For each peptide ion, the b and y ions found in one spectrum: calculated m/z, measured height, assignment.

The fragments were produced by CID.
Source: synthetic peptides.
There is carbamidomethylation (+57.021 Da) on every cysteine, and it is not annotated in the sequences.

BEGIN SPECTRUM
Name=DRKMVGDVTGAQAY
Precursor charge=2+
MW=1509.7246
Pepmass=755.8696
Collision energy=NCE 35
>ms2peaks
253.118|1 y2+;
272.135|4 b2+;
381.177|4 y3+;
400.230|3 b3+;
401.697|1 b7++;
451.232|1 b8++;
452.214|2 y4+;
501.755|3 b9++;
509.235|3 y5+;
530.266|3 b10++;
531.271|5 b4+;
565.785|6 b11++;
610.283|9 y6+;
620.306|1 y12++;
629.814|56 b12++;
630.339|56 b5+;
665.333|100 b13++;
687.361|6 b6+;
698.356|44 y13++;
709.352|15 y7+;
802.388|39 b7+;
824.378|1 y8+;
881.400|5 y9+;
901.456|28 b8+;
980.468|3 y10+;
1002.504|12 b9+;
1059.525|7 b10+;
1111.509|2 y11+;
1130.562|22 b11+;
1239.604|2 y12+;
1258.621|3 b12+;
1329.658|1 b13+;
1395.705|1 y13+
END SPECTRUM

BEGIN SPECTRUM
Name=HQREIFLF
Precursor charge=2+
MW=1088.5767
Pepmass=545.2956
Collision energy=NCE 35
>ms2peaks
166.086|4 y1+;
266.125|2 b2+;
276.138|2 b4++;
279.170|5 y2+;
332.680|4 b5++;
406.214|30 b6++;
422.226|1 b3+;
426.239|3 y3+;
462.756|100 b7++;
539.323|1 y4+;
551.268|1 b4+;
664.353|8 b5+;
668.365|1 y5+;
811.421|13 b6+;
824.466|6 y6+;
924.505|9 b7+;
952.525|5 y7+
END SPECTRUM

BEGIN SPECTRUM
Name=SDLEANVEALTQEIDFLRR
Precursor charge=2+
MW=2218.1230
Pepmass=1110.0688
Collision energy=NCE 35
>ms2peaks
316.150|1 b3+;
331.220|1 y2+;
444.304|1 y3+;
445.193|1 b4+;
516.230|1 b5+;
589.320|1 y9++;
591.373|21 y4+;
630.273|1 b6+;
681.380|7 y11++;
706.399|1 y5+;
729.341|2 b7+;
745.902|1 y12++;
795.436|3 y13++;
819.484|2 y6+;
852.457|2 y14++;
858.384|1 b8+;
887.976|21 y15++;
929.421|2 b9+;
948.526|1 y7+;
952.497|1 y16++;
1009.039|100 y17++;
1023.013|1 b18++;
1042.505|3 b10+;
1066.553|2 y18++;
1076.585|1 y8+;
1143.553|1 b11+;
1177.632|1 y9+;
1271.611|1 b12+;
1290.716|1 y10+;
1361.754|3 y11+;
1400.654|2 b13+;
1490.796|1 y12+;
1513.738|1 b14+;
1589.865|1 y13+;
1628.765|4 b15+;
1703.907|1 y14+;
1774.945|1 y15+;
1775.833|1 b16+;
1888.917|1 b17+;
1903.987|1 y16+
END SPECTRUM

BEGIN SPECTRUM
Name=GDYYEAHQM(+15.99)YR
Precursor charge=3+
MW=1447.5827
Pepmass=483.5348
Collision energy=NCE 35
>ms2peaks
169.595|1 y2++;
173.056|5 b2+;
175.119|1 y1+;
243.112|1 y3++;
307.142|1 y4++;
336.119|7 b3+;
338.182|1 y2+;
375.671|4 y5++;
411.190|22 y6++;
418.664|1 b7++;
475.711|46 y7++;
485.218|1 y3+;
499.182|2 b4+;
556.211|1 b9++;
557.243|72 y8++;
613.276|1 y4+;
628.225|2 b5+;
637.743|1 b10++;
638.774|100 y9++;
696.288|1 y10++;
699.262|1 b6+;
750.335|1 y5+;
821.372|1 y6+;
836.321|1 b7+;
950.415|1 y7+
END SPECTRUM

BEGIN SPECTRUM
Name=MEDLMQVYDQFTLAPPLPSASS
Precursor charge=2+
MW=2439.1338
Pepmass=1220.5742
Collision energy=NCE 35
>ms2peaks
351.151|1 y4+;
376.117|1 b3+;
448.204|6 y5+;
489.201|1 b4+;
620.242|1 b5+;
658.341|1 y7+;
748.300|1 b6+;
755.393|100 y8+;
826.430|19 y9+;
847.369|3 b7+;
939.515|2 y10+;
1010.432|3 b8+;
1040.562|6 y11+;
1125.459|2 b9+;
1187.631|4 y12+;
1253.518|2 b10+;
1315.689|1 y13+;
1400.586|4 b11+;
1430.716|4 y14+;
1501.634|3 b12+;
1593.780|7 y15+;
1614.718|18 b13+;
1685.755|80 b14+;
1692.848|2 y16+;
1782.808|1 b15+;
1820.906|1 y17+;
1951.947|1 y18+;
1992.945|6 b17+
END SPECTRUM

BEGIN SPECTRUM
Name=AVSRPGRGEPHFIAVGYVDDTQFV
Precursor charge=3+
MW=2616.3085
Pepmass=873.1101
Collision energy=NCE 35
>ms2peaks
265.155|3 y2+;
393.213|3 y3+;
455.746|8 b9++;
494.261|2 y4+;
504.273|3 b10++;
511.299|1 b5+;
572.802|10 b11++;
609.288|2 y5+;
646.336|8 b12++;
702.878|39 b13++;
724.315|6 y6+;
724.421|6 b7+;
738.397|22 b14++;
781.443|7 b8+;
787.931|62 b15++;
805.896|25 y14++;
816.442|16 b16++;
823.383|10 y7+;
854.422|20 y15++;
897.974|13 b17++;
910.485|1 b9+;
947.455|32 y17++;
947.508|32 b18++;
986.447|2 y8+;
1005.021|22 b19++;
1025.505|3 y18++;
1043.468|9 y9+;
1062.535|24 b20++;
1102.542|2 y20++;
1113.059|14 b21++;
1142.536|3 y10+;
1177.088|100 b22++;
1180.593|3 y21++;
1213.573|5 y11+;
1250.622|11 b23++;
1273.643|2 y23++;
1291.665|2 b12+;
1326.658|2 y12+;
1404.750|1 b13+;
1473.726|1 y13+;
1475.787|2 b14+;
1707.838|3 y15+;
1794.940|1 b17+
END SPECTRUM

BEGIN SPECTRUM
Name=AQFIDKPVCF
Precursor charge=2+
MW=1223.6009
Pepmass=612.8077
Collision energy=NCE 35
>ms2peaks
200.103|28 b2+;
326.117|32 y2+;
347.171|40 b3+;
352.192|1 b6++;
383.184|1 y6++;
425.185|2 y3+;
439.726|1 y7++;
450.253|1 b8++;
460.255|26 b4+;
513.260|12 y8++;
522.238|31 y4+;
530.268|60 b9++;
575.282|24 b5+;
577.289|5 y9++;
650.333|19 y5+;
703.377|17 b6+;
765.360|60 y6+;
800.430|1 b7+;
878.444|51 y7+;
899.499|43 b8+;
1025.512|100 y8+;
1059.529|12 b9+
END SPECTRUM

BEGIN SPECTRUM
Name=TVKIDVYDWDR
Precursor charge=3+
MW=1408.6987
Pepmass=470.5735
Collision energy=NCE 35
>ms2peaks
165.113|1 b3++;
175.119|7 y1+;
201.123|14 b2+;
238.616|5 y3++;
279.168|10 b5++;
290.146|12 y2+;
296.130|21 y4++;
328.703|11 b6++;
329.218|11 b3+;
377.661|63 y5++;
410.234|26 b7++;
427.196|3 y6++;
442.302|4 b4+;
476.225|33 y3+;
484.709|1 y7++;
541.251|1 y8++;
557.329|8 b5+;
560.787|4 b9++;
591.252|100 y4+;
605.299|63 y9++;
618.301|4 b10++;
654.833|3 y10++;
656.398|78 b6+;
754.315|17 y5+;
819.461|9 b7+;
853.384|1 y6+;
934.488|4 b8+;
968.411|1 y7+;
1081.495|1 y8+
END SPECTRUM

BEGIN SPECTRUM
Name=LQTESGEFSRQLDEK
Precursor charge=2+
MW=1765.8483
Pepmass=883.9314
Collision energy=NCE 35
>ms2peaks
276.155|13 y2+;
343.198|3 b3+;
391.182|10 y3+;
438.233|1 y7++;
472.240|2 b4+;
504.266|6 y4+;
568.273|2 b10++;
576.288|1 y9++;
604.799|2 y10++;
616.294|3 b6+;
632.302|4 b11++;
632.325|4 y5+;
648.315|7 y11++;
712.836|15 y12++;
745.336|7 b7+;
763.360|27 y13++;
788.426|8 y6+;
810.879|5 b14++;
827.389|3 y14++;
875.458|75 y7+;
892.405|1 b8+;
979.437|2 b9+;
1022.527|20 y8+;
1135.538|10 b10+;
1151.569|6 y9+;
1208.591|8 y10+;
1263.596|8 b11+;
1295.623|20 y11+;
1376.680|15 b12+;
1424.665|6 y12+;
1491.707|100 b13+;
1525.713|22 y13+;
1620.750|8 b14+
END SPECTRUM

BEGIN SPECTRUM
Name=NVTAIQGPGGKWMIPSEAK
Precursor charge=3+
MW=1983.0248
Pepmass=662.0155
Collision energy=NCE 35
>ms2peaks
214.119|6 b2+;
218.150|1 y2+;
266.142|1 y5++;
315.166|2 b3+;
322.684|1 y6++;
347.193|1 y3+;
386.203|2 b4+;
388.205|1 y7++;
434.225|1 y4+;
481.244|3 y8++;
499.287|4 b5+;
512.283|1 b11++;
531.277|8 y5+;
545.292|1 y9++;
602.313|2 y11++;
605.322|8 b12++;
627.346|6 b6+;
644.361|19 y6+;
650.840|10 y12++;
670.843|1 b13++;
679.350|15 y13++;
684.367|1 b7+;
727.385|5 b14++;
743.380|7 y14++;
775.402|4 y7+;
781.420|2 b8+;
799.922|7 y15++;
819.427|1 b16++;
835.440|17 y16++;
838.442|2 b9+;
883.948|1 b17++;
885.964|100 y17++;
895.463|1 b10+;
919.467|1 b18++;
935.498|1 y18++;
961.481|3 y8+;
1023.558|1 b11+;
1089.576|1 y9+;
1146.598|1 y10+;
1209.637|1 b12+;
1340.678|1 b13+;
1357.693|1 y13+;
1453.762|1 b14+
END SPECTRUM